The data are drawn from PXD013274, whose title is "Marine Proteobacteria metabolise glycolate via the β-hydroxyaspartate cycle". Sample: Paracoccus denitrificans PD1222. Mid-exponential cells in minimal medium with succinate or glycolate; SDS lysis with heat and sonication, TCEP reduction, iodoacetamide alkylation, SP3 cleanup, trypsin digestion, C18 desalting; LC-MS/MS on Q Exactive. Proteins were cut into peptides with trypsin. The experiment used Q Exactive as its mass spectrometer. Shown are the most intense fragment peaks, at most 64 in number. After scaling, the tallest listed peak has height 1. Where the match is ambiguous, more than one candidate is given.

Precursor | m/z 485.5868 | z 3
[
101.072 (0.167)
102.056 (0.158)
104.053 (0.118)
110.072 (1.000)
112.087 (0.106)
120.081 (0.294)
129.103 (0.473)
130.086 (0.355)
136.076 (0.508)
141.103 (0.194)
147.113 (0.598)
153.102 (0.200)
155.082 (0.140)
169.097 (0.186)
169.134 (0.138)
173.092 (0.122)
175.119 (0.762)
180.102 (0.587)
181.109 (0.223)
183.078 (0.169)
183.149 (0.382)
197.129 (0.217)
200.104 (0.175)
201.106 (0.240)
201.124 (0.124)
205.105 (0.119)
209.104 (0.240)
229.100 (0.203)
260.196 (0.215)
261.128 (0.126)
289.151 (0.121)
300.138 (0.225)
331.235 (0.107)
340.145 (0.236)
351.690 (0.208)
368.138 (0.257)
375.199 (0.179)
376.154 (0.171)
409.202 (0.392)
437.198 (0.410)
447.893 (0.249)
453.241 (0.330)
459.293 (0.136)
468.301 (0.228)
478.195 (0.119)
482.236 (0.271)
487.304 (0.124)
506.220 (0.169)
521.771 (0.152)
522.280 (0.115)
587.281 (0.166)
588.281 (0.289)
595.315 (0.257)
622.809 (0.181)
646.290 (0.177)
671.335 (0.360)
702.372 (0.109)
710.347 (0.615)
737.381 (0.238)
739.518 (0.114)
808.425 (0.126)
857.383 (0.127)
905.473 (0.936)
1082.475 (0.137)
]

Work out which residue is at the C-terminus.
Lysine, written K.

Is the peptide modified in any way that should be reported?
No, none.

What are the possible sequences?
* IPMAHPAYDQAIK [99%]

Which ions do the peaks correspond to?
- 101.072: imm. Q
- 104.053: imm. M
- 110.072: imm. H
- 129.103: y1-H2O
- 130.086: y1-NH3
- 136.076: imm. Y
- 147.113: y1
- 183.149: a2
- 260.196: y2
- 300.138: int. PMA
- 331.235: y3
- 340.145: int. MAH
- 437.198: int. PMAH
- 447.893: y12^3+
- 453.241: y8^2+
- 459.293: y4
- 478.195: int. AYDQ
- 521.771: y9^2+
- 622.809: y11^2+
- 671.335: y12^2+
- 737.381: y6
- 808.425: y7
- 905.473: y8